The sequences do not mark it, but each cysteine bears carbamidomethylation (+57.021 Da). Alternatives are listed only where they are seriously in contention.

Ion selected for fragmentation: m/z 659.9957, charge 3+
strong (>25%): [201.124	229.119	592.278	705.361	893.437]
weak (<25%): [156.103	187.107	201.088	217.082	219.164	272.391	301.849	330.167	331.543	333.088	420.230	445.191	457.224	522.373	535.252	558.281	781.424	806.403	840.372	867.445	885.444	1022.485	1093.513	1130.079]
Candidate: DITDLLDVAESTLGDCIK
P(correct): 0.99
Modified residues: only the fixed ones
Elemental formula: C83H140N20O33S
Backbone bonds with an ion: 12 of 17
Organism: Sordaria macrospora
Residues the ladder does not order: D1-I2, L6-V8, C16-K18
Peaks accounted for: 201.124 [a2], 592.278 [y5], 705.361 [y6], 893.437 [y8], 229.119 [b2], 806.403 [y7], 1022.485 [y9], 330.167 [b3], 1093.513 [y10], 558.281 [b5], 445.191 [b4], 420.230 [y3], 535.252 [y4], 333.088 [int. GDC], 885.444 [b8], 867.445 [b8-H2O], 201.088 [int. AE], 217.082 [int. TD]

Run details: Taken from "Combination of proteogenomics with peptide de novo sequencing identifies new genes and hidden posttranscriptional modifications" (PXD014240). The sample is from Sordaria macrospora. Digestion enzyme: trypsin.